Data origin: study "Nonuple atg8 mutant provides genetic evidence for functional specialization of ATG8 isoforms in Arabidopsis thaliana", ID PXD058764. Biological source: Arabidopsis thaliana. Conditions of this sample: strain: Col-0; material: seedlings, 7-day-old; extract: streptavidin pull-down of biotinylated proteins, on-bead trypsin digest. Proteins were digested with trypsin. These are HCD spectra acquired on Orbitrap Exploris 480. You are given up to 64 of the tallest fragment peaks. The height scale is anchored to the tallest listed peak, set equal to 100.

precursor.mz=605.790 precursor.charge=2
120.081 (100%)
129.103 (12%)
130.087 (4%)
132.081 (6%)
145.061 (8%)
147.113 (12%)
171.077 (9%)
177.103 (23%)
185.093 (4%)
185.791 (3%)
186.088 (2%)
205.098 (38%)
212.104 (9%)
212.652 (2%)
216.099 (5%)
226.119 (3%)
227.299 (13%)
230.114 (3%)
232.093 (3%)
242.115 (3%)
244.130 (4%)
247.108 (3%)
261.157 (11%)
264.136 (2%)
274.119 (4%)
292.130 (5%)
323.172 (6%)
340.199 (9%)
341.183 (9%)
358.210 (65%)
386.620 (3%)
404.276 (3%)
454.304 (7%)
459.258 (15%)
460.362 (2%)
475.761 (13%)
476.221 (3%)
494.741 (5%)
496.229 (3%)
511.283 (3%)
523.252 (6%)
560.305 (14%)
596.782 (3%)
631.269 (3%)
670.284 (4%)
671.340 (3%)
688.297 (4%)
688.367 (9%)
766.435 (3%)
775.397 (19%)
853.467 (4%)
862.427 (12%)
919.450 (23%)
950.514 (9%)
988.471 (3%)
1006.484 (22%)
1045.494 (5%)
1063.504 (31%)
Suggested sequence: FGSGSSQTTPNK (prob. 99%)
PTMs: none | Chemical formula: C50H79N15O20 | Theoretical neutral mass: 1209.5626 Da | Bond coverage: 11 of 11 | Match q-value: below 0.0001 | Residues the ladder does not order: none
Fragment ions:
ion	m/z
y1	147.11
y2	261.16
y3	358.21
y4	459.26
y5	560.31
y6	688.37
y7	775.40
y8	862.43
y9	919.45
y10	1006.48
y11	1063.50
b2	205.10
b3	292.13
y1-H2O	129.10
y1-NH3	130.09
y2-NH3	244.13
y3-H2O	340.20
y3-NH3	341.18
y6-NH3	671.34
y10-H2O	988.47
y10-H2O 2+	494.74
y11-H2O	1045.49
y11-H2O 2+	523.25
b3-H2O	274.12
a2	177.10
a3	264.14
precursor-H2O 2+	596.78
int. GS	145.06
int. PN	212.10
int. SQ	216.10
int. QT	230.11
int. SGS	232.09
imm F	120.08